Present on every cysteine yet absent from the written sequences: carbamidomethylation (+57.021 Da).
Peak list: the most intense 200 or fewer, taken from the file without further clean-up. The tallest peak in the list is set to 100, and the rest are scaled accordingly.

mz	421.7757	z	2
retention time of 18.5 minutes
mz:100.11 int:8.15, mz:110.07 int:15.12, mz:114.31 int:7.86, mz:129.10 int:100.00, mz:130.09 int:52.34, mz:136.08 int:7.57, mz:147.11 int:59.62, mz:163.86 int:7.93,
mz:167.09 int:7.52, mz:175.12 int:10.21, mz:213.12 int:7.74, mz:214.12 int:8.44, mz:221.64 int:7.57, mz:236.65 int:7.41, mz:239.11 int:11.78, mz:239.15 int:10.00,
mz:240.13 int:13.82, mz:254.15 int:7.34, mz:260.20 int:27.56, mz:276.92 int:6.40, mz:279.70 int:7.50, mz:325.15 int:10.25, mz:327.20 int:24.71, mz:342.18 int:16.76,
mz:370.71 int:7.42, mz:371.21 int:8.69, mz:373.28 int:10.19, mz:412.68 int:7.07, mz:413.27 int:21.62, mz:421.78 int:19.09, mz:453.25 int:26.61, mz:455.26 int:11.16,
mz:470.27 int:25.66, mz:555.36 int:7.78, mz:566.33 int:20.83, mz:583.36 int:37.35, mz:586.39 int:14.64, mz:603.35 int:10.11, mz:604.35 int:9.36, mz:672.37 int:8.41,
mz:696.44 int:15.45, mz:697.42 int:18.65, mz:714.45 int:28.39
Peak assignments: 129.10 -> y1-H2O, 147.11 -> y1, 130.09 -> y1-NH3, 583.36 -> b5, 714.45 -> y6, 260.20 -> y2, 453.25 -> b4-NH3, 470.27 -> b4, 327.20 -> NVI internal, 413.27 -> p-NH3 2+, 566.33 -> b5-NH3, 421.78 -> p 2+, 697.42 -> y6-NH3, 342.18 -> QNV internal, 696.44 -> b6, 586.39 -> y5, 240.13 -> b2-NH3, 455.26 -> QNVI internal, 373.28 -> y3, 239.15 -> b2-H2O, 371.21 -> b3, 214.12 -> NV internal, 555.36 -> a5
Match: KQNVIIK
Est. probability: 99%
Alternative assignments: -
Modified residues: none | Chemical formula: C38H71N11O10 | Intensity explained: 77% | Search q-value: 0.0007 | Observed mass: 841.537 Da | Peptide ends: one end was not made by the enzyme

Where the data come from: For digestion, trypsin was used.